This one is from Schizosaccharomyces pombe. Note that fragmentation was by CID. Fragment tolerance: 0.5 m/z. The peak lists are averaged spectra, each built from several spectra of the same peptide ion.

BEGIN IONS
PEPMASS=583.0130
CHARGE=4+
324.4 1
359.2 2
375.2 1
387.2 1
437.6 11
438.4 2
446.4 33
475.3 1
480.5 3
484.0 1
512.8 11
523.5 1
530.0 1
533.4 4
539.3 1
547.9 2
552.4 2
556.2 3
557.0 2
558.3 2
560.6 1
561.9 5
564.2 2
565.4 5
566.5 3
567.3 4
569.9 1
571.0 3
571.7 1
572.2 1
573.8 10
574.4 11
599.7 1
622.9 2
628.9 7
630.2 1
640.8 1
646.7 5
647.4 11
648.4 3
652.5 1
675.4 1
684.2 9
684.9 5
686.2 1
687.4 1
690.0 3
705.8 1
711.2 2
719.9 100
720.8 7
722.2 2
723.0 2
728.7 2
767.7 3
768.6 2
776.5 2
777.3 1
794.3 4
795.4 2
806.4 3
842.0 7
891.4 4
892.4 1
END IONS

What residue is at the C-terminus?
Lysine, written K.

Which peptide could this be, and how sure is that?
FASHNC(cam)VHPSDDAPFNSAVEK (0.99)

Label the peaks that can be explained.
y4 (446.4), y5 (533.4), y6 (647.4), y8 (891.4), b12 2+ (684.2), b13 2+ (719.9), b14 3+ (512.8), b15 2+ (842.0), y6 isotope (648.4), y8 isotope (892.4)

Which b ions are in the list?
b12, b13, b14 and b15.